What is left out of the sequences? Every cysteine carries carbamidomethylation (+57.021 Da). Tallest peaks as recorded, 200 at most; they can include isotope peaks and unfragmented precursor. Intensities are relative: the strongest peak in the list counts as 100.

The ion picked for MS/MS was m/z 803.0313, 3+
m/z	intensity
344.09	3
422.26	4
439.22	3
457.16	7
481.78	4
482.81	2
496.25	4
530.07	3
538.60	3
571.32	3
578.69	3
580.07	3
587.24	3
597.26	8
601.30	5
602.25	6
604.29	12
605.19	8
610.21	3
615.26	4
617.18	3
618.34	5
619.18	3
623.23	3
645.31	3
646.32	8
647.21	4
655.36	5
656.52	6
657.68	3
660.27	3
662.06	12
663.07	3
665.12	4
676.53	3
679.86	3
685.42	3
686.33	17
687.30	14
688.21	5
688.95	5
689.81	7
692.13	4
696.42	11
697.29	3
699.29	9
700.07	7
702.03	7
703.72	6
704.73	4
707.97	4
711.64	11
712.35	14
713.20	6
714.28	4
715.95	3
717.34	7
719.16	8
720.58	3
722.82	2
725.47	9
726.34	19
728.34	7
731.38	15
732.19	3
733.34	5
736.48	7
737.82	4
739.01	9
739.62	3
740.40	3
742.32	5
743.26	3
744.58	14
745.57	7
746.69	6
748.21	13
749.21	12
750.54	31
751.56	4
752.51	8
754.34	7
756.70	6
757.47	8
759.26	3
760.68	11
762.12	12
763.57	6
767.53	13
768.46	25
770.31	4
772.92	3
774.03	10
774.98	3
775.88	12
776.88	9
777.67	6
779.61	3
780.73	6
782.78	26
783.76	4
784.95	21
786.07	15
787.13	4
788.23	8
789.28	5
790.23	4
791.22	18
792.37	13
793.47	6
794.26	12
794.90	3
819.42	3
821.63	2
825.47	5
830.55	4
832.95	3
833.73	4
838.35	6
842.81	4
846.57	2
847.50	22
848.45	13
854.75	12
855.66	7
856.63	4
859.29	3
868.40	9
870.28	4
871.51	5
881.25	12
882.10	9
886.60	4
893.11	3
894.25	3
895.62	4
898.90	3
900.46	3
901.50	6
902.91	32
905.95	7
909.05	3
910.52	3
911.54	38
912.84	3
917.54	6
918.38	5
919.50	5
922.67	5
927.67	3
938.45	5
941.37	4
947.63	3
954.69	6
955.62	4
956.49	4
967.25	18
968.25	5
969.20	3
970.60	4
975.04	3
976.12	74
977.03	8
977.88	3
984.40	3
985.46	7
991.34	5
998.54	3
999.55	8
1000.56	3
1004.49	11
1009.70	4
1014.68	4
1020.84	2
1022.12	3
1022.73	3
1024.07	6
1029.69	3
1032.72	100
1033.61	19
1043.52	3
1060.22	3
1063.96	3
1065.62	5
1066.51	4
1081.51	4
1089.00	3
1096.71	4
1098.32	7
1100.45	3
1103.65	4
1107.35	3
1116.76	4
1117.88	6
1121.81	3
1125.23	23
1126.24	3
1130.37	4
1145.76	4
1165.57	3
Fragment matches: 597.26 -> y5; 712.35 -> y6 +N(+0.98); 604.29 -> y11(2+); 662.06 -> y12(2+) +D; 726.34 -> y13(2+) +E; 847.50 -> y15(2+) +EI; 911.54 -> y16(2+) +Q; 976.12 -> y17(2+) +E; 1032.72 -> y18(2+) +L; 1125.23 -> y20(2+) +GQ; 750.54 -> y20(3+); 956.49 -> b9; 696.42 -> b7-H2O; 774.03 -> y14-H2O(2+) or y21(3+); 782.78 -> y14(2+) or b15-H2O(2+); 713.20 -> y6 13C
Best hit: SAGQLEQEIEDMGGHLN(+0.98)AYTSR (confidence 95%)
PTMs: deamidation on N17 | Calculated mass: 2406.0758 Da | Error: -1.5 ppm | Share of listed intensity explained: 28% | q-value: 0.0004 | Precursor neutral mass: 2406.072 Da | Residues whose order the peaks leave open: S1-A2, G3-Q4, E8-I9, M12-L16, A18-R22

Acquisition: Proteins were cut into peptides with trypsin. The fragmentation method was CID. Low-resolution MS/MS; allow 0.5 m/z on fragment masses.